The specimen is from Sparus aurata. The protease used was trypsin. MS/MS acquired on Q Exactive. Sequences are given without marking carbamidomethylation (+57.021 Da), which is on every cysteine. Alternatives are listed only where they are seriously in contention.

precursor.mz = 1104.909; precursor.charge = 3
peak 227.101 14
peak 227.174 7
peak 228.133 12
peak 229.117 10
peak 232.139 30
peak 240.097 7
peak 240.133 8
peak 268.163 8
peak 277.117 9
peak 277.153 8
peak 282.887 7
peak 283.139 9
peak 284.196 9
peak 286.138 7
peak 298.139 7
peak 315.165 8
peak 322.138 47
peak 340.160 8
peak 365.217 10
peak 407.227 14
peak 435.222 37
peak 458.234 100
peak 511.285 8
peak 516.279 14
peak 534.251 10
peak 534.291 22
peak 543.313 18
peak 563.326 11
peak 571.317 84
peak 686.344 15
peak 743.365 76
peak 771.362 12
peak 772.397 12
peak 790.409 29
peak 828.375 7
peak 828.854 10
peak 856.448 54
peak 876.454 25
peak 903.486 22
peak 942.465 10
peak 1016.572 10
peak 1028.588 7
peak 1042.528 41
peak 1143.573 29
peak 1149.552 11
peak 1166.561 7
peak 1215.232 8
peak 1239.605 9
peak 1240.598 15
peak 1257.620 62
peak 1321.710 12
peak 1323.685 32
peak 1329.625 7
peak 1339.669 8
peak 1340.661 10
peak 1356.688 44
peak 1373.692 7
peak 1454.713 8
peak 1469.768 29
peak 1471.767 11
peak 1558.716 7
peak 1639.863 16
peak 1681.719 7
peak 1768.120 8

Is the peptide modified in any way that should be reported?
No modification to report.

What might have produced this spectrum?
SAYLVGQAILGSSSGPGQGLLVNTWIGDLPEGR (confidence 0.99)

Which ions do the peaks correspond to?
227.101	int. PE
227.174	int. IL
229.117	int. DL
232.139	y2
277.153	y5-H2O++
283.139	int. PGQ
284.196	int. ILG
286.138	int. IGD
315.165	int. VNT
322.138	b3
340.160	int. GPGQ
407.227	a4
435.222	b4
458.234	y4
516.279	b5-H2O
534.291	b5
571.317	y5
686.344	y6
743.365	y7
772.397	b8-H2O
790.409	b8
856.448	y8
903.486	b9
1016.572	b10
1042.528	y9
1143.573	y10
1239.605	y11-H2O
1240.598	y11-NH3
1257.620	y11
1339.669	y12-NH3
1340.661	y12-NH3 M+1
1356.688	y12
1373.692	b15-H2O
1469.768	y13
1639.863	y15